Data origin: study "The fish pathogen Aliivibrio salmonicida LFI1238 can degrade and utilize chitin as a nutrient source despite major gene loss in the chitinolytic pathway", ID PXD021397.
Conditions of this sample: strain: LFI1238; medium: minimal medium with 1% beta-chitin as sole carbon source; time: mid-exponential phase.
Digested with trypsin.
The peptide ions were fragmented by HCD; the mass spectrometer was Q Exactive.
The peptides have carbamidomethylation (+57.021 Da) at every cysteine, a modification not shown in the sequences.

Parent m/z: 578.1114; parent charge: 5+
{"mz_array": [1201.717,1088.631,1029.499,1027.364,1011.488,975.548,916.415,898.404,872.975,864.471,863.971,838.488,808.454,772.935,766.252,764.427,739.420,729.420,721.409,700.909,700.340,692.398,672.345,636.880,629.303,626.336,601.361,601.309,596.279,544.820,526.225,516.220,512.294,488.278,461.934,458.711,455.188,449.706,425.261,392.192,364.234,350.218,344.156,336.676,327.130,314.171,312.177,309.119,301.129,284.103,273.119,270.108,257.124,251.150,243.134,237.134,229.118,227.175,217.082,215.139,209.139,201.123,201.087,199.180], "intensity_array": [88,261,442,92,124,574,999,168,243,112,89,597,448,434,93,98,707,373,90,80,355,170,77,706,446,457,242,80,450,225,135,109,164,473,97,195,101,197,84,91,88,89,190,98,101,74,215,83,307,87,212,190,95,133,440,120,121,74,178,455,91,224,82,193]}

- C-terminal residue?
  Arginine, i.e. R.

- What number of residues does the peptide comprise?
  The peptide is 27 residues long.

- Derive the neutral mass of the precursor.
  2885.521 Da [(m/z − 1.00728) × 5].

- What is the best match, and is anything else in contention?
  YHGTGLATDIIEASGQALLHVINSIHR
Conf.: 99%
Not ruled out: none found

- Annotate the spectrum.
  199.180 = int II-28, 201.087 = int EA, 201.123 = int SI, 209.139 = int HV-28, 215.139 = int IE-28, 217.082 = int TD, 227.175 = int II, 229.118 = int DI, 237.134 = int HV, 243.134 = int IE, 251.150 = int LH, 257.124 = int GQA, 273.119 = int SGQ, 301.129 = b2, 312.177 = y2, 314.171 = int IEA, 344.156 = int ASGQ, 350.218 = int LHV, 364.234 = int LLH, 392.192 = b8-18^2, 425.261 = y3, 449.706 = b9-18^2, 458.711 = b9^2, 488.278 = y8^2, 512.294 = y4, 516.220 = b5, 544.820 = y9^2, 601.309 = a6, 601.361 = y10^2, 626.336 = y5, 629.303 = b6, 636.880 = y11^2, 672.345 = a7, 692.398 = y12-17^2, 700.340 = b7, 700.909 = y12^2, 721.409 = y6-18, 729.420 = y13^2, 739.420 = y6, 764.427 = y14-17^2, 772.935 = y14^2, 808.454 = y15^2, 838.488 = y7, 863.971 = y16-18^2, 864.471 = y16-18^2+i, 872.975 = y16^2, 898.404 = b9-18, 916.415 = b9, 975.548 = y8, 1011.488 = b10-18, 1029.499 = b10, 1088.631 = y9, 1201.717 = y10

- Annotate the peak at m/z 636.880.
  Ion y11^2 is the peak at m/z 636.880: the last 11 residues (ALLHVINSIHR), charge 2+.

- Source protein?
  2-isopropylmalate synthase (leuA, B6ELK0), residues 474 to 500.